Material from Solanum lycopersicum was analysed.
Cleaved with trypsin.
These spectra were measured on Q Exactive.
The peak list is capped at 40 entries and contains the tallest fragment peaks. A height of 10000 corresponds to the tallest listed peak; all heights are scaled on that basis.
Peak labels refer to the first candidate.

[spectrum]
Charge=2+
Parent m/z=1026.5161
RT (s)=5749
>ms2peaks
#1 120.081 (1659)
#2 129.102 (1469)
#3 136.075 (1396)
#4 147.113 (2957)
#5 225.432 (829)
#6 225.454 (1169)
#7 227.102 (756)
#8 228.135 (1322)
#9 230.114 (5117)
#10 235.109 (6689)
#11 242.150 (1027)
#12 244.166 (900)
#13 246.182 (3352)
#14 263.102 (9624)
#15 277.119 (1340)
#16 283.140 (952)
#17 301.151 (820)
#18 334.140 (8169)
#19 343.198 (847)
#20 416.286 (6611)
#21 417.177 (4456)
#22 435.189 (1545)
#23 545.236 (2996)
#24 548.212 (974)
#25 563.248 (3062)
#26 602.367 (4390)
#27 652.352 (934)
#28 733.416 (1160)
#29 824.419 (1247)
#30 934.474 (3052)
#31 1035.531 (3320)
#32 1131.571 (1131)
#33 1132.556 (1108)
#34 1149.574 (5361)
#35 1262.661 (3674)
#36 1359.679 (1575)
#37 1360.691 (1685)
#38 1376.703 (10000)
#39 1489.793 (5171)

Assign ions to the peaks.
147.113: y1 +K
246.182: y2 +V
416.286: y4 +GI
602.367: y5 +W
733.416: y6 +M
934.474: y8 +SN
1035.531: y9 +T
1149.574: y10 +N
1262.661: y11 +L
1376.703: y12 +N
1489.793: y13 +I
263.102: b2 +DF
334.140: b3 +A
435.189: b4 +T
563.248: b5 +Q
129.102: y1-H2O
1131.571: y10-H2O
1132.556: y10-NH3
1359.679: y12-NH3
417.177: b4-H2O
545.236: b5-H2O
235.109: a2
228.135: int IN
230.114: int TQ
242.150: int QI
283.140: int ATQ-H2O
301.151: int ATQ
343.198: int TQI
120.081: imm F
1360.691: y12-NH3 iso1

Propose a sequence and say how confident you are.
DFATQINLNTSNMWGIVK
Match probability: 0.99
Close rivals: none

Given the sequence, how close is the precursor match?
Calculated m/z 1026.5146 implies an error of +1.5 ppm.

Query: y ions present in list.
y1, y2, y4, y5, y6, y8, y9, y10, y11, y12 and y13.

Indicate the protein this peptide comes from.
Eukaryotic translation initiation factor 3 subunit D (LOC101252350, A0A3Q7F3X8), residues 480 to 497.

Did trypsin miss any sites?
None.